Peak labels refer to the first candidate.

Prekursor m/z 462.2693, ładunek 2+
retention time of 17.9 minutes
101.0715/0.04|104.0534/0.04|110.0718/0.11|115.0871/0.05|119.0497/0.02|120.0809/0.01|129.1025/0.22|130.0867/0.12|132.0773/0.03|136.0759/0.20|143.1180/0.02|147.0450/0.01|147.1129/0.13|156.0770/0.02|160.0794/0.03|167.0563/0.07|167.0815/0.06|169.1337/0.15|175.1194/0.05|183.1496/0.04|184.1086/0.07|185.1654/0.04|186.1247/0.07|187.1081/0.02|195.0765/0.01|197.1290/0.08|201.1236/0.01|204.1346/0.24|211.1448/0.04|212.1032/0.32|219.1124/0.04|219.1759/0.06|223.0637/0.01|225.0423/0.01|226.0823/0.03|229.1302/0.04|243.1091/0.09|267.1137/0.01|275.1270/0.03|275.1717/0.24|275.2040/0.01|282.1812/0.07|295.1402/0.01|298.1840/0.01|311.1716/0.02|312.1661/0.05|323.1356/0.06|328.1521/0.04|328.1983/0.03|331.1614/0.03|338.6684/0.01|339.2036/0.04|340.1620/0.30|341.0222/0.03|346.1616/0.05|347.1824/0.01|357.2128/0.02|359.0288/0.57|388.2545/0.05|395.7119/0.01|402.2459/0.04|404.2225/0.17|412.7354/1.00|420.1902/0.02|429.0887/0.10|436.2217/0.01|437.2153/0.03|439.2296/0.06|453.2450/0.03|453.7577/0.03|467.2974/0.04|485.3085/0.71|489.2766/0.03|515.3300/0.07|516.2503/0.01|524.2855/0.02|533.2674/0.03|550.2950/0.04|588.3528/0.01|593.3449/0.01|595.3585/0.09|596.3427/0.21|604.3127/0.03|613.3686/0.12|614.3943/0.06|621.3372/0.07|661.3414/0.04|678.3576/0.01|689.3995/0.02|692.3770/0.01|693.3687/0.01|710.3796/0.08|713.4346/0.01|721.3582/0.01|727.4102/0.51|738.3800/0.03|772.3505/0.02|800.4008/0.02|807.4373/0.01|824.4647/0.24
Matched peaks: 147.1129 is y1, 204.1346 is y2, 275.1717 is y3, 388.2545 is y4, 485.3085 is y5, 613.3686 is y6, 727.4102 is y7, 824.4647 is y8, 412.7354 is y8 2+, 197.1290 is b2, 311.1716 is b3, 439.2296 is b4, 129.1025 is y1-H2O, 130.0867 is y1-NH3, 186.1247 is y2-H2O, 187.1081 is y2-NH3, 596.3427 is y6-NH3, 710.3796 is y7-NH3, 807.4373 is y8-NH3, 404.2225 is y8-NH3 2+, 169.1337 is a2, 453.7577 is p-NH3 2+, 183.1496 is int(PL-CO), 184.1086 is int(PN-CO), 211.1448 is int(PL), 212.1032 is int(PN), 243.1091 is int(NQ), 282.1812 is int(PLA), 339.2036 is int(QPL), 340.1620 is int(PNQ), 437.2153 is int(PNQP), 453.2450 is int(NQPL), 550.2950 is int(PNQPL), 621.3372 is int(PNQPLA), 101.0715 is immonium Q
Proposed peptide: VPNQPLAGK (confident)
Molecular formula: C41H70N12O12
Mass error: +0.5 ppm
Intensity explained: 67%
Bond coverage: 8 of 8
Precursor neutral mass: 922.524 Da
Residues whose order the peaks leave open: none

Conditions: Proteins were digested with trypsin. Measured on Q Exactive.